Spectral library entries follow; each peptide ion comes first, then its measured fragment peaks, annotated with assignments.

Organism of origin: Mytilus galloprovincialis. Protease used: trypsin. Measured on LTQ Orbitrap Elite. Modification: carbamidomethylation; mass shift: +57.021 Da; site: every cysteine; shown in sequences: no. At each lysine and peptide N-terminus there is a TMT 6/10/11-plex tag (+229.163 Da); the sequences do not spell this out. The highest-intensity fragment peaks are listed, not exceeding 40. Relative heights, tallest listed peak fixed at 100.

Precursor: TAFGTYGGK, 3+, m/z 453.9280
136.076	100 (Imm-Y)
259.275	98
230.170	78 (whole tag)
257.255	77
257.268	75
490.319	69 (y3)
255.249	54
255.261	47
251.247	41
402.255	40 (b2)
549.324	39 (b3)
175.119	35
376.276	27 (y1)
606.345	27 (b4)
120.081	26 (Imm-F)
110.070	25
433.297	23 (y2)
331.218	22 (b1)
689.379	17 (b5-H2O)
707.391	16 (b5)
521.328	16 (a3)
473.328	15
679.393	14 (a5)
1050.631	14
601.881	13
505.468	11
778.278	11
479.802	10
315.176	10
248.181	9
159.092	8
Match confidence: 99%

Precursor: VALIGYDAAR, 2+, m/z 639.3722
230.169	100 (whole tag)
1120.611	50
317.192	50 (y3)
257.254	48
513.357	44 (b3)
251.247	44
175.118	43 (y1)
259.261	42
259.273	40
301.242	40 (a1)
255.260	38
253.241	38
329.237	36 (b1)
255.247	36
400.274	35 (b2)
949.506	24 (y9)
683.463	24 (b5)
136.075	21 (Imm-Y)
961.552	17 (b7)
626.442	15 (b4)
158.091	14 (y1-NH3)
1122.616	14
336.118	12 (int(GYD))
652.302	12 (y6)
229.128	11 (y2-NH3)
1119.610	11
765.386	10 (y7)
188.159	9
775.415	8
1277.735	7 (p)
193.097	7
246.156	7 (y2)
415.192	7 (y4-NH3)
300.166	7 (y3-NH3)
485.362	6 (a3)
231.133	6
185.128	6 (int(AL))
407.155	6 (int(GYDA))
878.469	6 (y8)
372.280	5 (a2)
Match confidence: 99%

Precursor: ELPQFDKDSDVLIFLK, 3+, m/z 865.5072
253.254	100
257.255	74
251.248	70
261.268	65
259.274	63
255.248	62
230.170	62 (whole tag)
359.213	62 (b1)
259.262	59
257.268	49
1633.843	26 (b10)
472.296	25 (b2)
376.275	25 (y1)
636.427	23 (y3)
331.218	20 (a1)
749.512	16 (y4)
489.362	15 (y2)
959.500	12 (b6)
1374.712	12
444.302	11 (a2)
1162.555	11
844.476	7 (b5)
1275.642	7
1277.656	7
1476.718	7
1930.810	6
226.119	6
1967.277	6
923.500	6 (b12 2+)
1222.775	6
1830.955	6
928.082	5
1399.521	5
1951.568	5
1432.876	5
1163.729	5 (y8)
1305.504	5
968.040	5
1397.579	5
1364.722	5
Match confidence: 99%

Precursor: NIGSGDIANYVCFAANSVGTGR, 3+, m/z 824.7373
200.138	100
248.179	98
230.168	69 (whole tag)
261.266	61
259.272	56
257.253	54
259.260	48
251.246	47
253.240	43
253.252	42
257.265	39
136.075	39 (Imm-Y)
1139.520	29 (y11)
1071.554	29 (b9)
773.392	26 (b6)
761.381	26 (y8)
1368.675	26
155.117	26
979.488	21 (y10)
141.101	19
183.111	18
228.132	17
343.251	17
280.110	16
957.506	16 (b8)
315.257	16
390.207	16 (y4)
1208.638	14
186.086	14
120.080	14 (Imm-F)
175.118	14 (y1)
260.086	13 (int(SGD))
886.472	12 (b7)
232.139	12 (y2)
440.174	12
832.417	12 (y9)
1369.655	12
379.141	11 (int(CFA))
110.071	11
1061.573	11
Match confidence: 98%